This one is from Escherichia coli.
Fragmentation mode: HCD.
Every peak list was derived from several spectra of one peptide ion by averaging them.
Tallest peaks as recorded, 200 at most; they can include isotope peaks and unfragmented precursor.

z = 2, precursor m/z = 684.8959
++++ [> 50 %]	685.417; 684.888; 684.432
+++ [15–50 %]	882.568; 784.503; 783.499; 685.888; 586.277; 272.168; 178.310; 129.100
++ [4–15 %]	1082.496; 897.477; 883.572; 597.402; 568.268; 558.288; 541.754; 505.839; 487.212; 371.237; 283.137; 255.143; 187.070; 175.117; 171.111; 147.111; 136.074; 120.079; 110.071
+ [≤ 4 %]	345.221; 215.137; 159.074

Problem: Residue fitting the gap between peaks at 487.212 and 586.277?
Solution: Difference 99.065, in line with valine (V) (residue mass 99.068).

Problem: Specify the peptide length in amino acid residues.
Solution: It contains 13 residues.

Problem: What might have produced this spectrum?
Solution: GEGDKVVSLIVPR
Confidence in the match: almost certain
Lower-ranked matches: n/a

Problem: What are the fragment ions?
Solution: 175.12: y1, 272.17: y2, 371.24: y3, 597.40: y5, 783.50: y7, 882.57: y8, 505.84: y9^2+, 187.07: b2, 487.21: b5, 586.28: b6, 255.14: y2-17, 568.27: b6-18, 159.07: a2, 558.29: a6, 684.89: precursor^2+, 784.50: y7 M+1, 883.57: y8 M+1

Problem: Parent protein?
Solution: DNA gyrase subunit A (gyrA, P0AES4), residues 727 to 739.

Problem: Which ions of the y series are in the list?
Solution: y1, y2, y3, y5, y7, y8 and y9.

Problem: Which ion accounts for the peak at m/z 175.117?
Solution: The signal at m/z 175.117 is annotated y1: the last residue (R), charge 1+.

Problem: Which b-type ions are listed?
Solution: b2, b5 and b6.